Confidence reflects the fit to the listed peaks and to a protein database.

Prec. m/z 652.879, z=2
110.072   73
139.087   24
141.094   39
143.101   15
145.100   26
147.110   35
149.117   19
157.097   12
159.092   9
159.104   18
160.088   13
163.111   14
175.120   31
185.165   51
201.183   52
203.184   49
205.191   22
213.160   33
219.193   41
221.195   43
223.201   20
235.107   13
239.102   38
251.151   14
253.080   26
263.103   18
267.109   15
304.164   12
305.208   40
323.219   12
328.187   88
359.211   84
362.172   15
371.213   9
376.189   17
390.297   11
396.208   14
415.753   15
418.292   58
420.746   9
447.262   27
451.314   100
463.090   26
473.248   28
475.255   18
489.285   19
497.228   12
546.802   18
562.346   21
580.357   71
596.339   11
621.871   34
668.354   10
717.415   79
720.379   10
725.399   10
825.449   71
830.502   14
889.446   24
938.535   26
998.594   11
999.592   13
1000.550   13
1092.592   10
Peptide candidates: {"LVDFLHEK[iTRAQ8plex]": 0.99}
Modified residues: an iTRAQ 8-plex tag on K8
Share of listed intensity explained: 37%
Bonds covered: 7 of 7
From protein: 2Fe-2S ferredoxin-type domain-containing protein (C7M84_017826, A0A3R7P924)
Location: 56-63
Precursor neutral mass: 1303.743 Da
Assignments:
y1	451.31
y2	580.36
y3	717.42
y4	830.50
y4²⁺	415.75
y5²⁺	489.29
y6	1092.59
y6²⁺	546.80
y7²⁺	596.34
b2	213.16
b3	328.19
b4	475.26
b6	725.40
y2-H2O	562.35
a2	185.17
a4	447.26
internal-VDF	362.17
immonium H	110.07

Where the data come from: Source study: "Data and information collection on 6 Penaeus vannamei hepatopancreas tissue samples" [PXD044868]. Sample: Penaeus vannamei. enzyme=trypsin. Acquisition instrument: Q Exactive HF.